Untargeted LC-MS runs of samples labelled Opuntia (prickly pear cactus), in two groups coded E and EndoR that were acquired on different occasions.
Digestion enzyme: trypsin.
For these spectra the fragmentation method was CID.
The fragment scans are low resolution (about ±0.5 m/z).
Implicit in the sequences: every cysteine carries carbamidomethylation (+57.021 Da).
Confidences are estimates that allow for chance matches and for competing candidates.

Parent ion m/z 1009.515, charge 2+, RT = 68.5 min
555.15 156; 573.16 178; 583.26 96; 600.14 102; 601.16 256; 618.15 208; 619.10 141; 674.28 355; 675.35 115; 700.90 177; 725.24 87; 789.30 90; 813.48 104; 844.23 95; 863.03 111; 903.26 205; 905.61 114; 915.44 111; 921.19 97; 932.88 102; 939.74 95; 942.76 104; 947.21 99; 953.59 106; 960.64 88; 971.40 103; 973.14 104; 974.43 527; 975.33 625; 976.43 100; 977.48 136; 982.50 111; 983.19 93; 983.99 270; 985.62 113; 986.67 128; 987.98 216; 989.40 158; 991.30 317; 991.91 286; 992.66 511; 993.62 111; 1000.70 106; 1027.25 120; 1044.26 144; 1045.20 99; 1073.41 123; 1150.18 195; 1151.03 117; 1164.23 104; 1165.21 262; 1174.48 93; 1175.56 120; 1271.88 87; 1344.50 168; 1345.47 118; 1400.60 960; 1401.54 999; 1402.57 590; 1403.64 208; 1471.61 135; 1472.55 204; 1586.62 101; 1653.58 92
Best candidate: FDGLNAPETVANDPVIAFK - 0.99
Monoisotopic mass: 2017.0157 Da | Explained intensity: 41% | Bonds covered: 9 of 18 | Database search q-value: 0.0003 | Observed mass: 2017.015 Da | Residues whose order the peaks leave open: F1-N5, P7-E8, P14-I16, A17-K19
Fragment annotation: [(1401.54, "y13+ isotope"), (1400.60, "y13+"), (974.43, "y9+"), (674.28, "y6+"), (601.16, "b6-NH3+"), (618.15, "b6+"), (903.26, "y8+"), (700.90, "y13++"), (1344.50, "b13+"), (1044.26, "b10+"), (1471.61, "y14+"), (1073.41, "y10+"), (1345.47, "b13+ isotope"), (675.35, "y6+ isotope"), (600.14, "b6-H2O+"), (1045.20, "b10+ isotope"), (844.23, "b8+"), (1174.48, "y11+"), (1653.58, "b16+"), (789.30, "y7+")]